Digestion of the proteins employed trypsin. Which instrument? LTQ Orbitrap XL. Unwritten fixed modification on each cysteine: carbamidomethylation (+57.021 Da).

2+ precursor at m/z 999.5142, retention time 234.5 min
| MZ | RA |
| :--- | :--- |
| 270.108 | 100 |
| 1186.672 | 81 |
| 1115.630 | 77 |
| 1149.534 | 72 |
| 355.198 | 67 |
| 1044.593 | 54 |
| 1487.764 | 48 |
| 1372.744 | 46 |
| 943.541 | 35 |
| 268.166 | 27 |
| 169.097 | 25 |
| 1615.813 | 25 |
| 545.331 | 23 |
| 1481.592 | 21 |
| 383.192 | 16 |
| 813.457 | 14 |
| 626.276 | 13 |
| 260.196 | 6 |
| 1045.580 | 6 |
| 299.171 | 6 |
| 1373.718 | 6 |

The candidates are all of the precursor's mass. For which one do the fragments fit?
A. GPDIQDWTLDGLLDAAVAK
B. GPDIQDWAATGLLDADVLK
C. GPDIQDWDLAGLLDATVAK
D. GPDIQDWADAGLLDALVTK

B fits best. For the b and y ions, the match counts are 7 for A, 12 for B, 7 for C and 8 for D.

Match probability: 99%
Peak identities: 260.196 (y2), 545.331 (y5), 943.541 (y9), 1044.593 (y10), 1115.630 (y11), 1186.672 (y12), 1372.744 (y13), 1487.764 (y14), 1615.813 (y15), 270.108 (b3), 383.192 (b4), 626.276 (b6), 355.198 (a4)